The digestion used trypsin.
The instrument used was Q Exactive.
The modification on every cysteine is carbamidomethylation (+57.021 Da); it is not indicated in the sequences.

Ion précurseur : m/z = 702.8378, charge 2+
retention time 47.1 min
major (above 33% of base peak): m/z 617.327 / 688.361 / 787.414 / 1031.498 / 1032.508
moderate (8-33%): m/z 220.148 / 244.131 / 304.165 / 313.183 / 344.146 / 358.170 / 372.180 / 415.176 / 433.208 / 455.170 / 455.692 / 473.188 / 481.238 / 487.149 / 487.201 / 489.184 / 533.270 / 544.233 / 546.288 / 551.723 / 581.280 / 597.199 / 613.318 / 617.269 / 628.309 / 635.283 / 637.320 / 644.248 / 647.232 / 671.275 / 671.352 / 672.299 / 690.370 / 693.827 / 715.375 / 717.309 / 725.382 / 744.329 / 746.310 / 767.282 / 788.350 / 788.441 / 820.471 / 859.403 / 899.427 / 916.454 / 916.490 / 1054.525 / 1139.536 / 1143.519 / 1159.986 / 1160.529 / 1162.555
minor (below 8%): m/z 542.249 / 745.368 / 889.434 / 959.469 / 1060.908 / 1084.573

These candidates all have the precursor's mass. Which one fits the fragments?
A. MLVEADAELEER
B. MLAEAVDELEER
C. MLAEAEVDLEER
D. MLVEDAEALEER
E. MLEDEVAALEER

Option E. Matches (b and y ions) = 6 for A, 7 for B, 7 for C, 8 for D and 12 for E.

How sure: firm, 99%
Peak assignments: 304.165 = y2 | 344.146 = int(DEV) | 372.180 = int(LEE) | 433.208 = y3 | 473.188 = int(EDEV) | 487.201 = int(LEDE) | 546.288 = y4 | 617.327 = y5 | 628.309 = y11-H2O++ | 637.320 = y11++ | 688.361 = y6 | 693.827 = precursor-H2O++ | 717.309 = b6 | 788.350 = b7 | 859.403 = b8 | 916.490 = y8 | 1031.498 = y9 | 1032.508 = y9 isotope | 1143.519 = y10-NH3 | 1160.529 = y10